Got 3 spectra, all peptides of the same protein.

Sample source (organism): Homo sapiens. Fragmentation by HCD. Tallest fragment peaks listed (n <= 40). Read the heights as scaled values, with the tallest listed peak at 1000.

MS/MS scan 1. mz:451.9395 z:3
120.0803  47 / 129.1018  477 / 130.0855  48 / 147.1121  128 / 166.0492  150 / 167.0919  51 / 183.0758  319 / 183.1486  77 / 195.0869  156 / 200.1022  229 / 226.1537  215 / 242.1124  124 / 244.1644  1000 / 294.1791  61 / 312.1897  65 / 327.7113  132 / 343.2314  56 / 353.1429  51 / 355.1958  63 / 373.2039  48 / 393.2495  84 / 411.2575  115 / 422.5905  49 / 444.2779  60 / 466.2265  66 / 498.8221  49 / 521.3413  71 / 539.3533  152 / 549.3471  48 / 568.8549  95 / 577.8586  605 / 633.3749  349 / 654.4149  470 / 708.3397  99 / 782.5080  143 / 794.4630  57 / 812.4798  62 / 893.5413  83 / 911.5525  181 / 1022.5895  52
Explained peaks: 147.1121 = y1, 244.1644 = y2, 343.2314 = y3, 444.2779 = y4, 654.4149 = y6, 327.7113 = y6^2, 782.5080 = y7, 498.8221 = y9^2, 549.3471 = y10^2, 577.8586 = y11^2, 200.1022 = b2, 129.1018 = y1-18, 130.0855 = y1-17, 226.1537 = y2-18, 539.3533 = y5-18, 568.8549 = y11-18^2, 633.3749 = y12-17^2, 183.0758 = b2-17, 294.1791 = internal PLT-18, 312.1897 = internal PLT, 373.2039 = internal GTTL, 411.2575 = internal PLTV
ID: AQGTTLKPLTVPK 99%

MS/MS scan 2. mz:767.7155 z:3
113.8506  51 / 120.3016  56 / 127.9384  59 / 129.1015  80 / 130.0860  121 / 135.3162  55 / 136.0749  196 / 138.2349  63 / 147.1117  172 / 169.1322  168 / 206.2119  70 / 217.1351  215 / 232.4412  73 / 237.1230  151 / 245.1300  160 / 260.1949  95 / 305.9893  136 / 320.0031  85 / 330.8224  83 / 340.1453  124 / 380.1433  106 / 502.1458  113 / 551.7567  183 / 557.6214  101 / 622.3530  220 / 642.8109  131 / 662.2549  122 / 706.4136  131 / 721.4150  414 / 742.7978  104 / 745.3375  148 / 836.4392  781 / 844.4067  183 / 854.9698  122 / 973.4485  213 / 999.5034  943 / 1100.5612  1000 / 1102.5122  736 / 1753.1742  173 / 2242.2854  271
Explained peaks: 147.1117 = y1, 260.1949 = y2, 622.3530 = y5, 721.4150 = y6, 836.4392 = y7, 999.5034 = y8, 1100.5612 = y9, 245.1300 = b2, 745.3375 = b6, 844.4067 = b7, 973.4485 = b8, 1102.5122 = b9, 551.7567 = b9^2, 129.1015 = y1-18, 130.0860 = y1-17, 642.8109 = b11-18^2, 217.1351 = a2, 380.1433 = internal TYD, 136.0749 = immonium Y
ID: LMEKDQVEEVTYDVAQYIK 99%

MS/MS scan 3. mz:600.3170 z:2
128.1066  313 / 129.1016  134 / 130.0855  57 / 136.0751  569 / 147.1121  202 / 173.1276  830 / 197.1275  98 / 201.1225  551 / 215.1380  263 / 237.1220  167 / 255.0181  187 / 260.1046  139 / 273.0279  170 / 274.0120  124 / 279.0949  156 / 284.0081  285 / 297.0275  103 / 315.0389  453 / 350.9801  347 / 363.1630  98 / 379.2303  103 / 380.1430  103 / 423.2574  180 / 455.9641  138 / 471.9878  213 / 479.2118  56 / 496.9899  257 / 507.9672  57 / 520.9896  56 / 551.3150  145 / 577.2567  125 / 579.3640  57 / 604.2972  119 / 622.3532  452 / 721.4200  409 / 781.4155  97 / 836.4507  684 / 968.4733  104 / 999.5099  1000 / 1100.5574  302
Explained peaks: 147.1121 = y1, 423.2574 = y3, 551.3150 = y4, 622.3532 = y5, 721.4200 = y6, 836.4507 = y7, 999.5099 = y8, 1100.5574 = y9, 201.1225 = b2, 479.2118 = b4, 129.1016 = y1-18, 130.0855 = y1-17, 173.1276 = a2, 279.0949 = internal YD, 363.1630 = internal AQY, 380.1430 = internal TYD, 136.0751 = immonium Y
ID: VTYDVAQYIK 99%

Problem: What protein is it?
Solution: Ras association domain-containing protein 2 (RASSF2, P50749).

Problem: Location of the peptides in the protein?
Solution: AQGTTLKPLTVPK (94-106), LMEKDQVEEVTYDVAQYIK (259-277), VTYDVAQYIK (268-277).

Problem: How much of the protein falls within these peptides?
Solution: 32 of 326 residues covered (10%).